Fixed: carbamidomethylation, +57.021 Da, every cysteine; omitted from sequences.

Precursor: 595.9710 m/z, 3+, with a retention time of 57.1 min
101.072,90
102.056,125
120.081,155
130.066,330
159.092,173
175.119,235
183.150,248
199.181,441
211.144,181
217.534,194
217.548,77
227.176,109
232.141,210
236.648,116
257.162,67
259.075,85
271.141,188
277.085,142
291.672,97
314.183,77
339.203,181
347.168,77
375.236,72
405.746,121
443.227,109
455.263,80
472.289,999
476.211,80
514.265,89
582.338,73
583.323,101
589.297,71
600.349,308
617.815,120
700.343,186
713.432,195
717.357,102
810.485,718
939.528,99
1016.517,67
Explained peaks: 175.119 (y1 +R), 375.236 (y3 +TV), 472.289 (y4 +P), 236.648 (y4++), 600.349 (y5 +Q), 713.432 (y6 +L), 810.485 (y7 +P), 405.746 (y7++), 939.528 (y8 +E), 314.183 (b2 +AK(+114.04)), 443.227 (b3 +E), 514.265 (b4 +A), 700.343 (b5 +W), 257.162 (y2-NH3), 455.263 (y4-NH3), 582.338 (y5-H2O), 583.323 (y5-NH3), 291.672 (y5-H2O++), 183.150 (int. PL-CO), 211.144 (int. PL), 259.075 (int. M(+15.99)E-H2O), 277.085 (int. M(+15.99)E), 339.203 (int. PLQ), 101.072 (immonium Q), 102.056 (immonium E), 159.092 (immonium W)
Match: AK(+114.04)EAWM(+15.99)EPLQPTVR
Estimated confidence: secure, 99%
Modifications: a diglycine remnant of ubiquitin on K2 and oxidation on M6
Molecular formula: C78H124N22O24S
Error: +1.8 ppm
Cleavages seen: 11 of 13
Protein match: Ras GTPase-activating protein 4 (RASA4, O43374)
Taxon: Homo sapiens

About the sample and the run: Origin (species): Homo sapiens. Experimental condition: strain: U2OS; material: cells; treatment: MG132 (proteasome inhibitor); dose: 10 µM; time: 4 h; medium: DMEM with 10% fetal bovine serum; extract: diGly (K-ε-GG) antibody enrichment; fraction: pool P1. The digesting enzyme was trypsin. MS2 spectra: HCD, acquired on Q Exactive.